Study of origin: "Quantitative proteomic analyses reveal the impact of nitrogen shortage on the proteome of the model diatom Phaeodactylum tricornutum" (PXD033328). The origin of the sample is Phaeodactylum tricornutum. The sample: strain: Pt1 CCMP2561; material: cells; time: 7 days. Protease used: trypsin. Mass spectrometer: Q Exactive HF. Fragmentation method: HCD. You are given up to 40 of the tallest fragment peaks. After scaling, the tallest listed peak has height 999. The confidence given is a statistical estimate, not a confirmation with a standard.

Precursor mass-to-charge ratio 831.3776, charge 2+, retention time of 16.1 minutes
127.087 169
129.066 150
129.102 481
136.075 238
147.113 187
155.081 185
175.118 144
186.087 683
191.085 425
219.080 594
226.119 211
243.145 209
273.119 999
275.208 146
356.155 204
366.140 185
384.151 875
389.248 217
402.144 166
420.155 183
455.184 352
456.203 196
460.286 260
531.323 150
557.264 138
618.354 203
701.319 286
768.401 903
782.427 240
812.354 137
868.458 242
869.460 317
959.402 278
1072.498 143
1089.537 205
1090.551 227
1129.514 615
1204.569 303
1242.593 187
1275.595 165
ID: M[+15.9949]ASNLGLEEGSTGHDK
Probability: 0.99
Formula: C66H108N20O28S
Intensity explained: 43%
Bond coverage: 8 of 15
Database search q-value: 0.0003
Protein match: Succinate--CoA ligase [ADP-forming] subunit beta, mitochondrial (PHATRDRAFT_26921, B7FXA2)
Order taken from the database: M1-A2, S3-N4, G10-S11, T12-D15
Peak identities:
  129.102 y1-H2O
  147.113 y1
  155.081 b2-CH4SO
  191.085 a2
  219.080 b2
  273.119 internal ASN
  356.155 b4-CH4SO
  402.144 b4-H2O
  420.155 b4
  557.264 y5
  701.319 y7
  812.354 y8-H2O
  959.402 y9
  1072.498 y10
  1129.514 y11
  1242.593 y12